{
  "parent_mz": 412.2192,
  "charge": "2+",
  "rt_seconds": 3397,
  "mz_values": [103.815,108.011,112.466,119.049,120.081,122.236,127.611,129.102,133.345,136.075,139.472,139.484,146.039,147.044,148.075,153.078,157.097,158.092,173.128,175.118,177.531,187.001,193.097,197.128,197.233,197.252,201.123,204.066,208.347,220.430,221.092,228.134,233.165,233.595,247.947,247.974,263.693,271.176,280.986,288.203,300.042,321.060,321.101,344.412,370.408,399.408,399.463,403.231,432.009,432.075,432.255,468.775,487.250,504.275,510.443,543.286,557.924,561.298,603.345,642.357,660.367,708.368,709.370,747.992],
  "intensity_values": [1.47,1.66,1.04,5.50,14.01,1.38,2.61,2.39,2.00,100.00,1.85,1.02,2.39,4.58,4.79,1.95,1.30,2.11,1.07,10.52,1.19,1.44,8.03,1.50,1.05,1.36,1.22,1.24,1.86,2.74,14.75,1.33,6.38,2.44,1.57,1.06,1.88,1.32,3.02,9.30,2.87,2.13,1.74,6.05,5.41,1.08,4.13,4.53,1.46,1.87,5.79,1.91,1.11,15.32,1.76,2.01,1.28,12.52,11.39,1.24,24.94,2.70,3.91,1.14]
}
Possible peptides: {"YGVTDLR": "high, 99%"}
Formula: C36H58N10O12; Monoisotopic mass: 822.4236 Da; Mass error: +0.3 ppm; Explained intensity: 61%; Bond coverage: 6 of 6; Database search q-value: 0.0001; From protein: Phenylalanine--tRNA ligase alpha subunit (pheS, P67037); Residues: 307-313; Neutral mass: 822.424 Da
Explained peaks: 175.118 [y1], 288.203 [y2], 403.231 [y3], 504.275 [y4], 603.345 [y5], 660.367 [y6], 221.092 [b2], 158.092 [y1-NH3], 271.176 [y2-NH3], 487.250 [y4-NH3], 642.357 [y6-H2O], 193.097 [a2], 129.102 [int. GV-CO], 157.097 [int. GV], 173.128 [int. VT-CO], 201.123 [int. VT], 136.075 [imm(Y)]

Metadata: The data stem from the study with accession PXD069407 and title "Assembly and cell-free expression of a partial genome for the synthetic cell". Experimental condition: material: cell-free expression reaction (PURE system); time: 16 h at 37 °C; extract: tryptic digest. Proteins were cut into peptides with trypsin. Spectrometer: Q Exactive.